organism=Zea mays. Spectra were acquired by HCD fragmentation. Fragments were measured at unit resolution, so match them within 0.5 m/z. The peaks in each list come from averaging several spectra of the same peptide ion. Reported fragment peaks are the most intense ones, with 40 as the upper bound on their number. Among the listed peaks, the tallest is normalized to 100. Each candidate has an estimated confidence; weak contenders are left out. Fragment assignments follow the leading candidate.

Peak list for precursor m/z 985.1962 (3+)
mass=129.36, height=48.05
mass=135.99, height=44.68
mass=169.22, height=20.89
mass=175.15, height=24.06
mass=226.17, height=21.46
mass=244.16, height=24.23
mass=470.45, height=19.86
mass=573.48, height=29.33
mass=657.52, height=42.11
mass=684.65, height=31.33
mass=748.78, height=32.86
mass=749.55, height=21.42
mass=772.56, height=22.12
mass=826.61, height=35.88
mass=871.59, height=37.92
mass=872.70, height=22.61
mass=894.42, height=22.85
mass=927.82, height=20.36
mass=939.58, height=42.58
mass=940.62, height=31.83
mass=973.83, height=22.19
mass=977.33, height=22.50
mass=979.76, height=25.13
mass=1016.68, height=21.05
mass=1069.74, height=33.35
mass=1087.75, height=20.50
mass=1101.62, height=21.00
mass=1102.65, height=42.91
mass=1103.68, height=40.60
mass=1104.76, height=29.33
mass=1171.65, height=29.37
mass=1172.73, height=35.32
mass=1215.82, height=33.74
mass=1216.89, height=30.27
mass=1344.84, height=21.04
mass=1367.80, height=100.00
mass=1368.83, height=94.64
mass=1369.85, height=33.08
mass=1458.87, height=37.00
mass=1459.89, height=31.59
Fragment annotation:
mz,ion
175.15,y1
657.52,y6
772.56,y7
871.59,y8
1171.65,y11
1367.80,y13
684.65,y13++
748.78,y14++
826.61,b7
939.58,b8
470.45,b8++
1102.65,b9
1215.82,b10
1458.87,b12
927.82,b16++
135.99,imm Y
872.70,y8 13C
940.62,b8 13C
1216.89,b10 13C
1368.83,y13 13C
1459.89,b12 13C
Peptide: GRQEILELYLQDKPVANDVDINAIAR
Estimated probability: 90%
Alternative assignments: nothing close
Mods: none
Theoretical neutral mass: 2952.5669 Da
Residues whose order the peaks leave open: G1-E7, Q11-D12, P14-V15, N17-D18, I21-A25